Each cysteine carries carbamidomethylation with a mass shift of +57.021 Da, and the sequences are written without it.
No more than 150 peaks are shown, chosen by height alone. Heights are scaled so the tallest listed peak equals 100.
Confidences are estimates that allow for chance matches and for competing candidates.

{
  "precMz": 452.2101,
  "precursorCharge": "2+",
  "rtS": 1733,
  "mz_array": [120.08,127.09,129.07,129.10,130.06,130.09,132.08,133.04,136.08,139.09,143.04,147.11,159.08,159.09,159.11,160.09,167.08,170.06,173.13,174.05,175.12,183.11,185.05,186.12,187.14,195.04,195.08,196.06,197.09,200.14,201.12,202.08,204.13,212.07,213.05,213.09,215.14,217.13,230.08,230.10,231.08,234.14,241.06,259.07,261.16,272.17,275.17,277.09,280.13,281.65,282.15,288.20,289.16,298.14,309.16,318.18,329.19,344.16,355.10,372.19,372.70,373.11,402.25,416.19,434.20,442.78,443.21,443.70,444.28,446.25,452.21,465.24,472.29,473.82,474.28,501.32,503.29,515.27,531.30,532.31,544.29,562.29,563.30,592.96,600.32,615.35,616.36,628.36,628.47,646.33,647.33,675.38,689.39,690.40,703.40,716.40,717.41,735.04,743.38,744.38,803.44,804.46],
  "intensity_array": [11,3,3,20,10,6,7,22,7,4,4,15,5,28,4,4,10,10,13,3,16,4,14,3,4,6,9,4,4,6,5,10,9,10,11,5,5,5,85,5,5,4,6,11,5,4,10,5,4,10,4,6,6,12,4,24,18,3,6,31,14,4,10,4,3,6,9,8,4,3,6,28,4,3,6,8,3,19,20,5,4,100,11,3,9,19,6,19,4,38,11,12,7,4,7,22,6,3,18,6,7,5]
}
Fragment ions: a1 at 133.04, imm. W at 159.09, imm. W 13C at 160.09, y1 at 175.12, y2 at 288.20, b3-H2O at 355.10, y6++ at 372.19, y6++ 13C at 372.70, b3 at 373.11, p-H2O++ at 443.21, p++ at 452.21, y3 at 474.28, y4 at 531.30, y4 13C at 532.31, y5 at 646.33, y5 13C at 647.33, y6 at 743.38, y6 13C at 744.38
Putative peptide: CPDGWLR
Assignment confidence: firm
Modified residues: only the fixed ones | Chemical formula: C39H58N12O11S | Monoisotopic mass: 902.4069 Da | Explained intensity: 23% | Precursor neutral mass: 902.406 Da | Residues the ladder does not order: none

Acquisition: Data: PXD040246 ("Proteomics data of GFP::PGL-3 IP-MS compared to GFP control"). Species of origin: Caenorhabditis elegans. Sample details: material: embryos; treatment: heat stress (26 °C); extract: GFP-Trap immunoprecipitation. Protease used: trypsin. Acquired on Orbitrap Exploris 480 with HCD.